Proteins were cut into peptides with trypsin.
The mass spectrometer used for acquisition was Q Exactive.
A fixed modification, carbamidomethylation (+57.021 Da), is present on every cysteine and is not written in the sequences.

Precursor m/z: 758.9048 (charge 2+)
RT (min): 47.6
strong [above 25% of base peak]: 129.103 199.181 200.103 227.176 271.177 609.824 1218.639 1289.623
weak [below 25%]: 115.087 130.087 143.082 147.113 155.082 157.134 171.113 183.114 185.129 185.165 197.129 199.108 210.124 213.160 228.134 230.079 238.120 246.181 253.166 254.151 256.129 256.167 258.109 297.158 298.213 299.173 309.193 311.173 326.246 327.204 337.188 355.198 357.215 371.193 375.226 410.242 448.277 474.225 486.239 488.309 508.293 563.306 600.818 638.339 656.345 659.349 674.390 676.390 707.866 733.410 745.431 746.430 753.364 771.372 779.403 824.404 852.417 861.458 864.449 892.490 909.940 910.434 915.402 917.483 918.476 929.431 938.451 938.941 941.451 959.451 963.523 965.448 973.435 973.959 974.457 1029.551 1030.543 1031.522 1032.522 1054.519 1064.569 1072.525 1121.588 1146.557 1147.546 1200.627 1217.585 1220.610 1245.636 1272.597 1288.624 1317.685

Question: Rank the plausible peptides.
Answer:
1) AAGVPGTVMGLDSTLK (prob. 99%)

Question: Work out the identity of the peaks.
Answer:
a2 115.087
y1-H2O 129.103
y1-NH3 130.087
b2 143.082
y1 147.113
int PG 155.082
int GL 171.113
int VP 197.129
b3 200.103
int AGV 228.134
int PGT-H2O 238.120
int GVP 254.151
int PGT 256.129
a4 271.177
b4 299.173
int GVPG 311.173
int VPGT 355.198
y4 448.277
int PGTVM 486.239
y5 563.306
y12-H2O^2 600.818
y12^2 609.824
y6 676.390
y7 733.410
y8 864.449
y9 963.523
y10 1064.569
y11 1121.588
y12-H2O 1200.627
y12 1218.639
Probably mixed in: IIAADNGDAWLEVK/2 at m/z 757.89, with b2 227.176, y2 246.181, b3 298.213, y3 375.226, y4 488.309, y5 674.390, y6 745.431, y8 917.483, y9 1031.522, y10 1146.557, y11 1217.585, y12 1288.624